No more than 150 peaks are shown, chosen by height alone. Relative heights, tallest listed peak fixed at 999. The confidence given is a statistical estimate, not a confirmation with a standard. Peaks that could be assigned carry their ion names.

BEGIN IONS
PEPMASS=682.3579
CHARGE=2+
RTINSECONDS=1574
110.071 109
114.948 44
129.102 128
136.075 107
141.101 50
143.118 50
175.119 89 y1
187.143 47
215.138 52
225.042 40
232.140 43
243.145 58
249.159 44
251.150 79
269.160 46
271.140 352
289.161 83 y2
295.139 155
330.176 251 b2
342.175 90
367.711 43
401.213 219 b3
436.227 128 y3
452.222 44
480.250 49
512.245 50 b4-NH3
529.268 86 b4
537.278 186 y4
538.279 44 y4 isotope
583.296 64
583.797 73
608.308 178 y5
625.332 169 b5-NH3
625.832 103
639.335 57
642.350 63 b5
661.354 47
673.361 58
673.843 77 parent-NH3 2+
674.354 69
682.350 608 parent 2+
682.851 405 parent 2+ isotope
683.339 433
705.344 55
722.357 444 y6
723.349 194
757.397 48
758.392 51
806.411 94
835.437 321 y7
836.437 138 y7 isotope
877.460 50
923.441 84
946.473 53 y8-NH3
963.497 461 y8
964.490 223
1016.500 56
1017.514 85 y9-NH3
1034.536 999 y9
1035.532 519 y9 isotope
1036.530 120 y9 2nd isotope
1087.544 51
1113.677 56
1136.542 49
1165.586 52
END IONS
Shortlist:
1. SK[+114.0429]AQINATFNR | confident, 99%
Formula: C57H94N20O19
Monoisotopic mass: 1362.7004 Da
Precursor mass error: +0.6 ppm
Measured neutral mass: 1362.701 Da

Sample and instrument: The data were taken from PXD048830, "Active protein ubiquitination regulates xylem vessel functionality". Organism of origin: Arabidopsis thaliana. Recorded for this sample: material: seedling; treatment: dexamethasone (DEX); dose: 10 uM; time: 6 h; medium: Murashige and Skoog medium; extract: ubiquitin remnant (K-ε-GG) peptide immunoprecipitation. Protein digestion was performed with trypsin. The measurements used Q Exactive Plus as the mass spectrometer and HCD for fragmentation.